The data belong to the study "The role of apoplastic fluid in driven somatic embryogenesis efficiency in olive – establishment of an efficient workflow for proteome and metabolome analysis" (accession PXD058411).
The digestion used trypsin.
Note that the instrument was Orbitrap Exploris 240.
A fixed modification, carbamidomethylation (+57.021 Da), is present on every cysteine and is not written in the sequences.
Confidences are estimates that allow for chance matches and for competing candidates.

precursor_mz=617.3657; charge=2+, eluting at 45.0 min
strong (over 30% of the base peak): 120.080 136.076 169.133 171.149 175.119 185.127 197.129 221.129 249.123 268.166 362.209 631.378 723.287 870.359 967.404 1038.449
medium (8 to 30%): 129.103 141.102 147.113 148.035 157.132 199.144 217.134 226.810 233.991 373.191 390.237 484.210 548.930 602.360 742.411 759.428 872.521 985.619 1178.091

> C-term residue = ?
Lysine, i.e. K.

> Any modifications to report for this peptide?
No, there is none to report.

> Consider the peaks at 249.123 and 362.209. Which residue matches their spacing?
The spacing comes out at 113.086. That corresponds to leucine or isoleucine (L/I), residue mass 113.084.

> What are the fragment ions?
221.129: a2 | 249.123: b2 | 120.080: Imm-F | 631.378: y7 | 362.209: b3 | 872.521: y9 | 742.411: y8-NH3 | 985.619: y10 | 129.103: y1-H2O | 759.428: y8 | 390.237: y4 | 147.113: y1

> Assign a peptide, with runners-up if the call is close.
TFLLQGLASGVK
ID confidence: confident
Next best: none close

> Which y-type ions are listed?
y1, y4, y7, y8, y9 and y10.

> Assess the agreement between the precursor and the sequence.
The mass error is +3.2 ppm, as the calculated m/z is 617.3637.

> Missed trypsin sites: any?
No.

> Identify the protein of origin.
Basic 7S globulin-like (OLEA9_A000462, A0A8S0VLB5), residues 165 to 176.